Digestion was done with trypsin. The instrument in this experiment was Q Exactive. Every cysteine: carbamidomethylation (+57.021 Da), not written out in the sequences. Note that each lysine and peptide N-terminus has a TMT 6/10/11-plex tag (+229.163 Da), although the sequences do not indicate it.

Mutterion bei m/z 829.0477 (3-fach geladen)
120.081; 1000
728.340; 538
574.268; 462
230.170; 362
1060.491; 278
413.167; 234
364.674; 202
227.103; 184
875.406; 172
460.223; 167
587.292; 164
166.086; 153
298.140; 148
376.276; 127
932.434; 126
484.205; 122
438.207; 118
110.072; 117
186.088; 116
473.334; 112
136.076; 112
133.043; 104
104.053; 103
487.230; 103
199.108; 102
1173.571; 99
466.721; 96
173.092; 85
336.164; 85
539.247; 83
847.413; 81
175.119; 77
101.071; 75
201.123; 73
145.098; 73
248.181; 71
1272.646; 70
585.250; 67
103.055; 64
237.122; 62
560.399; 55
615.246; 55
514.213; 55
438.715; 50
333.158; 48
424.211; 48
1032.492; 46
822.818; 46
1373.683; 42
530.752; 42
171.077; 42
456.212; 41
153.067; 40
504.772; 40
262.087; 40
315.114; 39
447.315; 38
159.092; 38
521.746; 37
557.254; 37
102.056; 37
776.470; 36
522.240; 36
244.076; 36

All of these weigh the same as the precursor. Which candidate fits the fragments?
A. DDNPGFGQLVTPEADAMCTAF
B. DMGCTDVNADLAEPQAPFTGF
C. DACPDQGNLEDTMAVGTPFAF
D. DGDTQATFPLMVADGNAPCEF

DDNPGFGQLVTPEADAMCTAF, listed as A. Match counts for b and y ions: 11 for A, 1 for B, 2 for C and 1 for D.

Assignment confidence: very high, 99%
Fragment matches:
- 120.081: F immonium
- 728.340: b5
- 574.268: b3
- 230.170: whole tag
- 1060.491: b8
- 413.167: int. PEAD
- 227.103: int. PE
- 875.406: b6
- 460.223: b2
- 166.086: y1
- 298.140: int. PEA
- 932.434: b7
- 484.205: int. PEADA
- 186.088: int. GQ
- 133.043: C(cam) immonium
- 104.053: M immonium
- 487.230: int. PGFGQ
- 199.108: int. TP
- 1173.571: b9
- 173.092: int. TA
- 847.413: a6
- 101.071: Q immonium
- 201.123: int. VT
- 145.098: int. TA-28
- 1272.646: b10
- 237.122: y2
- 615.246: int. PEADAM
- 1032.492: a8
- 1373.683: b11
- 262.087: int. CT
- 102.056: E immonium
- 244.076: int. CT-18